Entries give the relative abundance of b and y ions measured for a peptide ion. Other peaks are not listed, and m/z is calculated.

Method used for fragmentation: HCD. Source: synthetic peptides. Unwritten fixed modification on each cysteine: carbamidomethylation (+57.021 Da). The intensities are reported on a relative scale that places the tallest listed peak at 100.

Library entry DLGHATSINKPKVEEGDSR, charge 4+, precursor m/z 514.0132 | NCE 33
175.119 35 y1
229.118 37 b2
262.151 100 y2
377.178 14 y3
382.203 10 y10^3
420.218 24 y11^3
434.199 26 y4
494.236 29 b5
508.754 94 y9^2
563.242 34 y5
597.967 19 b17^3
608.978 55 y17^3
629.823 40 y11^2
682.315 35 b7
686.365 36 y12^2
692.285 35 y6
780.405 23 y14^2
791.353 27 y7
815.923 27 y15^2
919.448 18 y8
1016.501 32 y9

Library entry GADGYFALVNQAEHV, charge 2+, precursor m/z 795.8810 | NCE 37
129.066 29 b2
244.093 20 b3
255.145 100 y2
301.114 17 b4
384.188 24 y3
455.225 27 y4
464.178 10 b5
583.283 11 y5
611.246 4 b6
682.283 4 b7
697.326 48 y6
796.395 30 y7
909.479 22 y8
980.516 26 y9
1127.584 23 y10

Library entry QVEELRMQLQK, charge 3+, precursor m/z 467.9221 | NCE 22
147.113 7 y1
228.134 4 b2
388.255 4 y3
402.231 25 y6^2
458.773 55 y7^2
486.219 1 b4
516.314 1 y4
523.295 57 y8^2
564.298 2 b9^2
587.816 100 y9^2
628.327 3 b10^2
637.350 11 y10^2
647.354 3 y5

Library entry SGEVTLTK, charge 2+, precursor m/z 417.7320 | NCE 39
145.061 63 b2
147.113 55 y1
231.650 1 y4^2
248.160 100 y2
274.103 24 b3
361.245 29 y3
462.292 40 y4
474.219 1 b5
561.361 21 y5
690.403 5 y6
747.425 6 y7

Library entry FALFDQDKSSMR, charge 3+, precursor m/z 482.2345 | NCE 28
175.119 3 y1
219.113 21 b2
304.663 1 y5^2
332.197 2 b3
393.191 2 y3
426.206 6 y7^2
480.223 9 y4
483.719 23 y8^2
557.253 60 y9^2
608.318 7 y5
613.795 100 y10^2
649.314 50 y11^2
723.345 7 y6
851.404 6 y7
966.431 12 y8
1113.499 2 y9

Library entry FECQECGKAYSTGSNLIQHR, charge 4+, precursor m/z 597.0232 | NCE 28
175.119 11 y1
277.118 30 b2
277.164 5 y4^2
312.178 8 y2
333.706 4 y5^2
390.727 4 y6^2
434.243 4 y7^2
437.149 7 b3
440.236 31 y3
462.754 4 y8^2
511.271 7 y14^3
513.278 5 y9^2
553.320 31 y4
556.794 8 y10^2
564.614 4 y15^3
607.628 8 y16^3
638.326 7 y11^2
650.315 8 y17^3
666.405 7 y5
673.844 7 y12^2
703.658 100 y18^3
746.672 21 y19^3
766.402 7 y14^2
780.448 5 y6
846.418 17 y15^2
860.341 4 b15^2
910.939 6 y16^2
924.501 4 y8

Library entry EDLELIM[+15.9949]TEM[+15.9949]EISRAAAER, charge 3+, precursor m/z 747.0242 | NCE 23
175.119 4 y1
245.077 12 b2
358.161 11 b3
380.707 2 y7^2
487.203 13 b4
575.288 5 y10^2
600.288 13 b5
639.809 11 y11^2
690.333 32 y12^2
713.372 8 b6
763.851 100 y13^2
820.393 94 y14^2
876.935 59 y15^2
941.456 33 y16^2
997.998 12 y17^2
1055.511 4 y18^2

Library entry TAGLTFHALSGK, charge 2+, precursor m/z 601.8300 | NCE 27
147.113 5 y1
173.092 30 b2
204.134 9 y2
230.114 44 b3
291.166 22 y3
306.677 1 y6^2
343.198 14 b4
380.211 2 y7^2
404.250 10 y4
430.735 12 y8^2
444.245 6 b5
475.287 15 y5
487.277 12 y9^2
515.788 100 y10^2
551.306 32 y11^2
591.314 2 b6
612.346 26 y6
728.373 5 b7
759.415 34 y7
799.410 7 b8
860.462 74 y8
912.494 9 b9
973.547 8 y9
999.526 5 b10
1030.568 46 y10
1056.547 3 b11
1101.605 3 y11

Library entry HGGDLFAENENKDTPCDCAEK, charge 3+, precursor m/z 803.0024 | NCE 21
147.113 26 y1
195.088 73 b2
367.136 18 b4
440.170 16 y7^2
480.220 24 b5
507.223 66 y4
535.731 12 b10^2
612.255 13 y10^2
627.289 33 b6
669.277 30 y11^2
698.326 28 b7
714.313 86 b13^2
764.837 94 b14^2
790.819 64 y13^2
827.368 43 b8
879.333 85 y7
950.892 77 b17^2
964.393 20 y16^2
980.381 49 y8
1020.935 34 y17^2
1070.454 30 b10
1095.408 49 y9
1106.960 44 y19^2
1135.470 100 y20^2
1184.497 18 b11

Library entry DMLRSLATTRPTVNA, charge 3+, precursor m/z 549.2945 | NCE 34
204.098 60 y2
247.075 13 b2
329.188 10 y6^2
358.692 9 b6^2
394.210 5 b7^2
430.235 7 y8^2
501.267 8 y5
573.308 36 b10^2
603.292 23 b5
643.862 13 y12^2
672.359 95 b12^2
716.376 56 b6
721.893 100 b13^2
758.416 18 y7
778.914 91 b14^2
787.413 26 b7
859.463 14 y8

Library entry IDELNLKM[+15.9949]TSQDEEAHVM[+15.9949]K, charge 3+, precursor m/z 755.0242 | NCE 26
147.113 16 y1
229.118 87 b2
294.148 33 y2
358.161 94 b3
365.681 4 y6^2
393.217 22 y3
430.203 17 y7^2
471.245 28 b4
487.716 11 y8^2
530.276 31 y4
551.745 17 y9^2
581.295 10 b10^2
585.288 25 b5
595.261 19 y10^2
601.313 34 y5
645.324 4 b11^2
698.372 23 b6
702.837 19 b12^2
719.303 19 y12^2
730.355 37 y6
767.359 8 b13^2
783.350 67 y13^2
826.467 4 b7
831.880 14 b14^2
839.892 40 y14^2
859.398 30 y7
867.399 4 b15^2
896.914 100 y15^2
935.928 20 b16^2
953.456 50 y16^2
973.502 4 b8
974.425 60 y8
985.462 19 b17^2
1017.977 53 y17^2
1058.980 12 b18^2
1074.550 10 b9
1075.491 73 y18^2
1102.483 24 y9
1161.582 11 b10
1189.515 9 y10
1290.563 4 y11
1404.667 3 b12
1437.599 3 y12

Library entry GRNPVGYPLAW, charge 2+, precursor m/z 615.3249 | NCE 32
205.097 84 y1
276.134 58 y2
328.173 6 b3
372.693 8 b7^2
421.219 31 b8^2
477.761 6 b9^2
486.271 22 y4
513.280 7 b10^2
524.294 14 b5
581.315 16 b6
649.334 12 y5
744.379 100 b7
841.432 6 b8
954.516 57 b9
1025.553 59 b10

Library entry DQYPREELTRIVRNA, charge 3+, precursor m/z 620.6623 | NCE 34
204.098 6 y2
244.093 100 b2
286.679 1 y5^2
360.199 4 y3
364.730 3 y6^2
407.156 6 b3
415.254 3 y7^2
459.267 10 y4
471.796 41 y8^2
536.317 30 y9^2
572.352 18 y5
600.838 9 y10^2
644.818 10 b10^2
701.360 3 b11^2
727.415 7 y12^2
750.894 5 b12^2
789.353 5 b6
808.947 3 y13^2
918.395 9 b7
1031.479 2 b8

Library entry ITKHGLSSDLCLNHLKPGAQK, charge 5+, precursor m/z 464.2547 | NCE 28
147.113 30 y1
215.139 18 b2
250.645 26 y5^2
275.171 4 y2
293.512 9 y8^3
325.703 7 b6^2
369.219 8 b7^2
369.221 8 y10^3
371.235 11 y7^2
403.230 8 y4
412.735 5 b8^2
422.564 12 y11^3
439.764 24 y8^2
442.568 5 b12^3
460.259 23 y12^3
470.248 72 b9^2
496.785 35 y9^2
498.601 11 y13^3
500.283 63 y5
526.268 10 b14^3
526.790 45 b10^2
527.612 12 y14^3
537.314 25 b5
553.327 51 y10^2
556.623 14 y15^3
563.963 6 b15^3
606.806 17 b11^2
613.324 6 y17^3
628.378 20 y6
633.343 100 y11^2
659.011 21 y18^3
663.348 7 b12^2
689.885 31 y12^2
720.369 5 b13^2
741.462 7 y7
747.398 28 y13^2
790.914 14 y14^2
834.430 10 y15^2
939.489 7 b9